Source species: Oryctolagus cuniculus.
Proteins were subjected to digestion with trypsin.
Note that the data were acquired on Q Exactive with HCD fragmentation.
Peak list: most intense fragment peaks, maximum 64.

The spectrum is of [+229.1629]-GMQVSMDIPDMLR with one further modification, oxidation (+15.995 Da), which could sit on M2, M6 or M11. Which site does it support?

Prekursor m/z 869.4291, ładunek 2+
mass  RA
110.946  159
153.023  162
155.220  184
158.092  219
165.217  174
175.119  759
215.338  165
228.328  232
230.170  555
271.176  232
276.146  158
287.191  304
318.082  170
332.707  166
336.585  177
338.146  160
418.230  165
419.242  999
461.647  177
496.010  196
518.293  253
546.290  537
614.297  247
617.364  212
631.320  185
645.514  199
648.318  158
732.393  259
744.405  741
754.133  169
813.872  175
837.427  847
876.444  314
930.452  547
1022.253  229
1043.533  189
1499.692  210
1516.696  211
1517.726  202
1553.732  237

Modification site M6, peptide [+229.1629]-GMQVSM[+15.9949]DIPDMLR. Supporting ion data: b2 at 418.230, b3 at 546.290 and b5 at 732.393. Fit: M6, not M2. M6 fits y3 at 419.242, y5 at 631.320 and y6 at 744.405; the alternative, M11, fails to.

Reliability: 99%
Peak labels: y1 at 175.119 | y3 at 419.242 | y5 at 631.320 | y6 at 744.405 | b1 at 287.191 | b2 at 418.230 | b3 at 546.290 | b5 at 732.393 | y1-NH3 at 158.092 | y2-NH3 at 271.176 | y5-NH3 at 614.297 | b7-CH4SO at 930.452 | b8-CH4SO at 1043.533 | a3 at 518.293 | prec-CH4SO++ at 837.427 | cleaved tag at 230.170